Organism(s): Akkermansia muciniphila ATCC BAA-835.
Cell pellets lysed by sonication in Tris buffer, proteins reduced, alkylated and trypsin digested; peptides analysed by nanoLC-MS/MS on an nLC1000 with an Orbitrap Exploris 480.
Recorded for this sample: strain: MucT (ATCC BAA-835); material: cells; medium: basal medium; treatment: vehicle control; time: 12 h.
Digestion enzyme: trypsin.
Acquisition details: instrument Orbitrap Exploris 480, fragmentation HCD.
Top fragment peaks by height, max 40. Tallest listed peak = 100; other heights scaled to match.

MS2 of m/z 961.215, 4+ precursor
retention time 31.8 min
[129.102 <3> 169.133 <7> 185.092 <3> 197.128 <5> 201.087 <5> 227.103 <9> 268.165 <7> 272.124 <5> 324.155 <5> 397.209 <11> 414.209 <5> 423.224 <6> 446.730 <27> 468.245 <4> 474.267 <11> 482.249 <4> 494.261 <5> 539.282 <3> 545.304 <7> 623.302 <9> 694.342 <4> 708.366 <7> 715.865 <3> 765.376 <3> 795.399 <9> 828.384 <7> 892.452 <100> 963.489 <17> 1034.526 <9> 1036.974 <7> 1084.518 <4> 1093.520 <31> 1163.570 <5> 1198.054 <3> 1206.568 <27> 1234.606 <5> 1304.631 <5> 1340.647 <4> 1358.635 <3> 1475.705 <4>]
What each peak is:
  474.267 y4
  545.304 y5 +A
  708.366 y6 +Y
  795.399 y7 +S
  892.452 y8 +P
  446.730 y8^2+
  963.489 y9 +A
  482.249 y9^2+
  1034.526 y10 +A
  1163.570 y11 +E
  1234.606 y12 +A
  715.865 y14^2+ +PV
  414.209 b4
  828.384 b8
  1036.974 b19^2+
  1093.520 b20^2+ +I
  1206.568 b22^2+ +PE
  1304.631 b24^2+ +PV
  1475.705 b28^2+
  1198.054 b22-NH3^2+
  169.133 int(PV-CO)
  185.092 int(PS)
  197.128 int(PV)
  201.087 int(AE)
  227.103 int(PE)
  268.165 int(PVA)
  272.124 int(AEA)
  324.155 int(PEP)
  397.209 int(EPVA)
  423.224 int(PEPV)
  468.245 int(PVAEA)
  494.261 int(PEPVA)
  539.282 int(PVAEAA)
  623.302 int(PEPVAE)
Peptide candidates:
- GNKNPESTPSWMDVAKSQDIPEPVAEAAPSYAPTTR	good
PTMs: none
Elemental formula: C166H257N45O58S
Calculated monoisotopic mass: 3840.8265 Da
Explained intensity: 95%
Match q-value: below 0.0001
Protein's organism: Akkermansia muciniphila
Order not shown by the fragments: G1-N4, P5-T8, P9-D19, P21-E22, P23-V24, P33-R36